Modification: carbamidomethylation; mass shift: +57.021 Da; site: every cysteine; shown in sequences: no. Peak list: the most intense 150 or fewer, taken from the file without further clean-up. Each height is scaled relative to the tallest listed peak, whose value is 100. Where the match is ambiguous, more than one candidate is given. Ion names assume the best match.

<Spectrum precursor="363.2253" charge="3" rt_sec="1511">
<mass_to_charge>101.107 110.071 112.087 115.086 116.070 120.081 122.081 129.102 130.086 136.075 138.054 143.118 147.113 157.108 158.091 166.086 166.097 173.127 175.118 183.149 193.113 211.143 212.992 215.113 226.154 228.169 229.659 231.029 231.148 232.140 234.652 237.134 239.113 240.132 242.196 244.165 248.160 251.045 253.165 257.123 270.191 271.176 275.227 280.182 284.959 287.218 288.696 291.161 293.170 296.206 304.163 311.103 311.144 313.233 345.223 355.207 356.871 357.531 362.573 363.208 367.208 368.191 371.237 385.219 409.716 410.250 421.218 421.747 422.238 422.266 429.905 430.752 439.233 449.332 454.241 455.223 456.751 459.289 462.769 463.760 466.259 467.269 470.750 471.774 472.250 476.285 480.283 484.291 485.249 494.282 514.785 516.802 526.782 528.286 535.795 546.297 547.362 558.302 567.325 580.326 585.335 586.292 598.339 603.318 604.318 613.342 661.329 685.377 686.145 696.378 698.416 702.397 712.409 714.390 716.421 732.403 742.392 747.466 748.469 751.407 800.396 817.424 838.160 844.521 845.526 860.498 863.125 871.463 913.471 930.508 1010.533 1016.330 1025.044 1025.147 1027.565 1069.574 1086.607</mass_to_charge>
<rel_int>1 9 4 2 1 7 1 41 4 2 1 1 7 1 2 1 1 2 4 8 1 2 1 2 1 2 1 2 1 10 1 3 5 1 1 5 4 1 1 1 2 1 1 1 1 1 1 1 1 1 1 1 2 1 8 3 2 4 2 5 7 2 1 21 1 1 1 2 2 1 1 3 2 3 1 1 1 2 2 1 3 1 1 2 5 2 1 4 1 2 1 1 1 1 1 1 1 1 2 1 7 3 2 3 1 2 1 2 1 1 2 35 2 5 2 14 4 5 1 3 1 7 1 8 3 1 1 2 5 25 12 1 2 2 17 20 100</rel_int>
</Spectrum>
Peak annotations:
a1+ 101.107
imm. H 110.071
y2-NH3++ 116.070
imm. F 120.081
y1-H2O+ 129.102
y1-NH3+ 130.086
y1+ 147.113
y3++ 193.113
b2-NH3+ 211.143
b2+ 228.169
y2+ 248.160
y5++ 293.170
y3-H2O+ 367.208
y3-NH3+ 368.191
y3+ 385.219
y7-H2O++ 421.747
y7-NH3++ 422.238
y7++ 430.752
internal TVHT 439.233
b8-NH3++ 462.769
y8-NH3++ 471.774
internal VKFT 476.285
y8++ 480.283
y4+ 484.291
internal FTVH 485.249
y5-H2O+ 567.325
y5+ 585.335
y6-H2O+ 714.390
y6+ 732.403
y7+ 860.498
Plausible peptides: {"KVKFTVHTK": "99%"}
Monoisotopic mass: 1086.6550 Da; Intensity explained: 27%; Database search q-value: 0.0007; Neutral mass: 1086.654 Da; Stretches of unproven order: none

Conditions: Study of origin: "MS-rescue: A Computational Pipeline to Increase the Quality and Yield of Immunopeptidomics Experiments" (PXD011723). Source species: Homo sapiens. Immunopeptidomics of the Jurkat T-cell leukemia line, in which HLA class I peptides were isolated after cell lysis with different detergents at concentrations above or below their critical micelle concentration. The data serve to test a computational pipeline that refines peptide-spectrum assignment using the HLA allele binding specificities of the cell line. Detergent lysis, W6/32 anti-HLA class I immunoprecipitation, acid elution, reversed-phase prefractionation pooled into two fractions (odd/even), nano-UPLC-MS/MS on Orbitrap Fusion Lumos, unspecific cleavage, label-free. No protease digestion was performed before the peptides were measured. The peptides were measured on Orbitrap Fusion Lumos.